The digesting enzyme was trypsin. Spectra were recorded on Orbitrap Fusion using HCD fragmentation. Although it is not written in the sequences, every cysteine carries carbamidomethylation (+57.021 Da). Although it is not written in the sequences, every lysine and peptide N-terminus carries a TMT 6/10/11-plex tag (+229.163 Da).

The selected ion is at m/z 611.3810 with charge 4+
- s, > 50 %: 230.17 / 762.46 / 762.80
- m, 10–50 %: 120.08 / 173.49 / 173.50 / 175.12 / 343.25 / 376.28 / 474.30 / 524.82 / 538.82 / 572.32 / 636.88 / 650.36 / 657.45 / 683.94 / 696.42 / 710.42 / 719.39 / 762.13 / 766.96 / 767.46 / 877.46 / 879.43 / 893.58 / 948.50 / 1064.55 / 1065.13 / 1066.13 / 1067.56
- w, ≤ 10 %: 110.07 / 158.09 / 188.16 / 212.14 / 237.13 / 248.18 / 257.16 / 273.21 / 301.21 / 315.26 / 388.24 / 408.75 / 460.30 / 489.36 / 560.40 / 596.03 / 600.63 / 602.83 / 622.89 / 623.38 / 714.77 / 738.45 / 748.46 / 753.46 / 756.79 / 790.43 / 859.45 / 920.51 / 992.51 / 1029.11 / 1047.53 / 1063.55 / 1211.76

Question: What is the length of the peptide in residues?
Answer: A total of 16 residues.

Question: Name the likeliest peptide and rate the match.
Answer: {"ASTTKEPVFIPRPAIK": "very strong"}

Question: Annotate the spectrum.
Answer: 120.08 imm F, 230.17 intact tag, 273.21 a1, 301.21 b1, 376.28 y1, 388.24 b2, 474.30 b5(2+), 489.36 y2, 538.82 b6(2+), 560.40 y3, 572.32 b4-18, 596.03 b12(3+), 636.88 b8(2+), 657.45 y4, 683.94 y10(2+), 710.42 b9(2+), 714.77 y15(3+), 748.46 y11(2+), 766.96 b10(2+), 767.46 b10(2+) isotope, 893.58 y6-17
Probably co-isolated: LNDFASAVR [z=2] - 175.12 y1, 650.36 y6, 719.39 b4, 790.43 b5, 877.46 b6, 879.43 y8, 948.50 b7